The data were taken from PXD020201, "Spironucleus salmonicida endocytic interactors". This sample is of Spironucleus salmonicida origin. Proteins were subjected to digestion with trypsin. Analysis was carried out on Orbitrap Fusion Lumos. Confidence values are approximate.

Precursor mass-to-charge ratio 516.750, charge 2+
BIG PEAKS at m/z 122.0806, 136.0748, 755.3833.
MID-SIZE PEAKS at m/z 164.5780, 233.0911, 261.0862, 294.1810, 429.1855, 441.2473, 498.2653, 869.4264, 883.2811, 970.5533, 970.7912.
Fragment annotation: 136.0748: imm. Y, 755.3833: y5, 441.2473: y3, 869.4264: y6, 294.1810: y2, 429.1855: internal-NWQ, 261.0862: b2-NH3
Putative peptide: YNWQFFK [firm]
Theoretical neutral mass: 1031.4865 Da | Intensity explained: 64% | Source protein: Kinesin-associated protein (SS50377_16130, V6LTE8) | Location: 786-792